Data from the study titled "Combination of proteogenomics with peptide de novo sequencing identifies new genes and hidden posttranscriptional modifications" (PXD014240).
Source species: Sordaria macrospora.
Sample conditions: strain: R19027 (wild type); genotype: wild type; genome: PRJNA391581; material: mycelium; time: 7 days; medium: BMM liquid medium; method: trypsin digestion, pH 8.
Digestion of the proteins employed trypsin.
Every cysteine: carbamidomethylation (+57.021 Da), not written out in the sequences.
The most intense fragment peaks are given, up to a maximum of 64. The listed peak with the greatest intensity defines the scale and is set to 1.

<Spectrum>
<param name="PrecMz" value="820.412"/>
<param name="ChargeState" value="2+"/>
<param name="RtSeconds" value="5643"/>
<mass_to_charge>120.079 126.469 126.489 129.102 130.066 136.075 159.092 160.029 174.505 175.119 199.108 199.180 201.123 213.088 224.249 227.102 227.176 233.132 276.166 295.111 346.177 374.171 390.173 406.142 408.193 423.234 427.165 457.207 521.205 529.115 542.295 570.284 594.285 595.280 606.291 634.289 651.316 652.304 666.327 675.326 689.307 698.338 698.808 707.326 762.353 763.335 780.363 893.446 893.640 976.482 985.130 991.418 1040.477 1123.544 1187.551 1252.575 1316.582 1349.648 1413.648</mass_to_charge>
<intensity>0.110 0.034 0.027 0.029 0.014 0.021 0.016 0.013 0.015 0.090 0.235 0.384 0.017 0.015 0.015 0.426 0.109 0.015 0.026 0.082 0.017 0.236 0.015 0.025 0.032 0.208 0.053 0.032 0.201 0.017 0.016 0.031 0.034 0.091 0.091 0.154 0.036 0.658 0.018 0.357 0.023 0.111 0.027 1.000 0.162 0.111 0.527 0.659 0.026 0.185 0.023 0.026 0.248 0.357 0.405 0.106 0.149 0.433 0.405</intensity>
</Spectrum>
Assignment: IIPEFM[Oxidation]LQGGDFTR, 99%
Calculated monoisotopic mass: 1638.8076 Da | Species: Sordaria macrospora | Precursor neutral mass: 1638.809 Da | Residues whose order the peaks leave open: G10-D11
Peak assignments: 120.079 is imm(F), 175.119 is y1, 199.108 is internal PE-CO, 199.180 is a2, 227.102 is internal PE, 227.176 is b2, 276.166 is y2, 295.111 is internal FM[Oxidation], 374.171 is internal PEF, 408.193 is internal FM[Oxidation]L, 423.234 is y3, 521.205 is internal PEFM[Oxidation], 594.285 is y10 2+, 595.280 is y5, 634.289 is y6-H2O, 652.304 is y6, 675.326 is y12-CH4SO 2+, 698.808 is y12-NH3 2+, 707.326 is y12 2+, 762.353 is y7-H2O, 763.335 is y7-NH3, 780.363 is y7, 893.446 is y8, 976.482 is y9-CH4SO, 1040.477 is y9, 1123.544 is y10-CH4SO, 1187.551 is y10, 1316.582 is y11, 1349.648 is y12-CH4SO, 1413.648 is y12